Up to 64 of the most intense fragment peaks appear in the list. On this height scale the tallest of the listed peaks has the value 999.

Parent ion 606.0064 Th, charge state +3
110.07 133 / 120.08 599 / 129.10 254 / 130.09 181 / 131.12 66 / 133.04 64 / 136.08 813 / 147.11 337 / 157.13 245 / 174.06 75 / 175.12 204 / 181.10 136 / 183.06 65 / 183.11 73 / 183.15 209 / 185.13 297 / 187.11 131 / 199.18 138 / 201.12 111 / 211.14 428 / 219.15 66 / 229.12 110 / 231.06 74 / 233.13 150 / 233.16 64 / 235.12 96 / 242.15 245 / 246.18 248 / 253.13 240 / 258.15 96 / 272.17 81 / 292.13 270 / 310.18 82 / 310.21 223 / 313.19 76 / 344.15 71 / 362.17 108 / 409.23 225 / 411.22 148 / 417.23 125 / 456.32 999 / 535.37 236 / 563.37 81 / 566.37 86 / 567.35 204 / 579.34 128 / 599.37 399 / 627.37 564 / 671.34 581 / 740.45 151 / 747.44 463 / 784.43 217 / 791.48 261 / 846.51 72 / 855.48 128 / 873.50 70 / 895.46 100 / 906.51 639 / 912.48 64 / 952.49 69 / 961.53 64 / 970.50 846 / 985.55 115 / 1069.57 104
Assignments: y1 +K = 147.11, y2 +V = 246.18, y4 +PL = 456.32, y6 +YQ = 747.44, y7 +V = 846.51, y8 +D = 961.53, b3 +M[Oxidation]IR = 417.23, b5 +PI = 627.37, b6 +L = 740.45, b7 +D = 855.48, b8 +D = 970.50, b9 +V = 1069.57, y1-H2O = 129.10, y1-NH3 = 130.09, y5-NH3 = 567.35, b5-CH4SO = 563.37, b7-CH4SO = 791.48, b8-CH4SO = 906.51, b8-H2O = 952.49, a2 = 233.13, a5 = 599.37, internal-PLV = 310.21, Imm-Y = 136.08
Top hit: M[Oxidation]IRPILDDVYQPLVK (secure, 99%)
PTMs: oxidation on M1 | Elemental formula: C83H138N20O23S | Calculated monoisotopic mass: 1814.9964 Da

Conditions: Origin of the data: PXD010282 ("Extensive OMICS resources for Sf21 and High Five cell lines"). Species in the dataset: Spodoptera frugiperda and Trichoplusia ni. Experimental condition: strain: Sf21; material: cells; extract: tryptic peptides, high pH reversed-phase prefractionated; method: MaxQuant Andromeda peak list, HCD FTMS. Protease for the digest: trypsin. Note that fragments of known charge are reported as if singly charged.